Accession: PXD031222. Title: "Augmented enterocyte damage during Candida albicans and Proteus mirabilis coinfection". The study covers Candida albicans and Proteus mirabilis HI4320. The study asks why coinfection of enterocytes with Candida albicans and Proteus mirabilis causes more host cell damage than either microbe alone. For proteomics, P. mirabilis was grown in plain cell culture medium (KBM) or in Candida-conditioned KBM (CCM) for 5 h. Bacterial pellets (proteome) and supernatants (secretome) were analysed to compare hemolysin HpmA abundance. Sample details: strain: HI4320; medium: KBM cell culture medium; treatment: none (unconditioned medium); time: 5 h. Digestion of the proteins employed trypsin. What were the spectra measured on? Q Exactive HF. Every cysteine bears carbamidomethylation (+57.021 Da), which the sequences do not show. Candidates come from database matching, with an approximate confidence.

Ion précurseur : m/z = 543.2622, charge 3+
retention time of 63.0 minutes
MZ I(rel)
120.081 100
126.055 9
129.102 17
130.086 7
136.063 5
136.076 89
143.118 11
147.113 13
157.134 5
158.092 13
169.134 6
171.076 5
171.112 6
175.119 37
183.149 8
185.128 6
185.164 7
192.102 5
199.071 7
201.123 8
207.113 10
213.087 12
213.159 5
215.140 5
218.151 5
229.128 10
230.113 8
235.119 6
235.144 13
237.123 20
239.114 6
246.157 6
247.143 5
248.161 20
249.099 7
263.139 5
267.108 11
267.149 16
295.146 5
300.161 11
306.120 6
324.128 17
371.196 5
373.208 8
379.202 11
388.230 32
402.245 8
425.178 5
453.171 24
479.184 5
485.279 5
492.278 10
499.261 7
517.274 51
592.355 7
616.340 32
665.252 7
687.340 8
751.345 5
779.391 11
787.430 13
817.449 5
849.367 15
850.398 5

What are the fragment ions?
* 175.119 = y(1)
* 246.157 = y(2)
* 388.230 = y(4)
* 517.274 = y(5)
* 616.340 = y(6)
* 779.391 = y(7)
* 324.128 = b(3)
* 453.171 = b(4)
* 665.252 = b(6)
* 849.367 = b(8)
* 158.092 = y(1)-NH3
* 229.128 = y(2)-NH3
* 300.161 = y(3)-NH3
* 371.196 = y(4)-NH3
* 499.261 = y(5)-H2O
* 306.120 = b(3)-H2O
* 425.178 = a(4)
* 157.134 = int LA-CO
* 185.128 = int LA
* 213.087 = int PD
* 235.144 = int YV-CO
* 239.114 = int EH-CO
* 249.099 = int EH-H2O
* 263.139 = int YV
* 267.108 = int EH
* 479.184 = int HEPD
* 136.076 = Imm-Y

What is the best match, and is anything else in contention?
GEHEPDLAYVEAAAR
Assignment confidence: 0.99
Other candidates: none

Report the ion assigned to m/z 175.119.
The peak at m/z 175.119 is y(1): the last residue (R), charge 1+.

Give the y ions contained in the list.
y1, y2, y4, y5, y6 and y7.